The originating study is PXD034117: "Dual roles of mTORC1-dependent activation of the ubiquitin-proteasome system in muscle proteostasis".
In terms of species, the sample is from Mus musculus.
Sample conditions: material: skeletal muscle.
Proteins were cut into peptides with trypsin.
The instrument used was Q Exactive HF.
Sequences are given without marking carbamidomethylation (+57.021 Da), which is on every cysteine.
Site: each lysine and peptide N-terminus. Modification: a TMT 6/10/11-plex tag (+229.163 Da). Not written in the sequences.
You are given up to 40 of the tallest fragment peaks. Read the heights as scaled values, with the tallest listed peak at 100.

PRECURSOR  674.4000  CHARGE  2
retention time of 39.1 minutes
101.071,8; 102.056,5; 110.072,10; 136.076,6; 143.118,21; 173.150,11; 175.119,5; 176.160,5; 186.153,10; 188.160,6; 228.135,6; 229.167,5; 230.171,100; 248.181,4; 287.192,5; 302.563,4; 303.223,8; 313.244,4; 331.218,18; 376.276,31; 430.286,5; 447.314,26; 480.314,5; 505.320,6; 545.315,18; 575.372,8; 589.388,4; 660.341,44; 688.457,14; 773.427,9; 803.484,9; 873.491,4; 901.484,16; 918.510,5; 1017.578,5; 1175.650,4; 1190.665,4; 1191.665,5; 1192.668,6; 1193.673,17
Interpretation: TVDDLQAK (99%)
Modified residues: only the fixed ones | Calculated mass: 1346.7811 Da | Explained intensity: 67% | Cleavages seen: 7 of 7 | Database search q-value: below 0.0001 | From protein: SH3 domain-binding protein 5 (Sh3bp5, Q9Z131) | Taxon: Mus musculus
Fragment matches: whole tag 230.17, b4 660.34, y1 376.28, y2 447.31, b3 545.32, b1 331.22, b6 901.48, y4 688.46, y5 803.48, b5 773.43, Q immonium 101.07, y3 575.37, a1 303.22, y6 918.51, y7 1017.58, b2 430.29, a6 873.49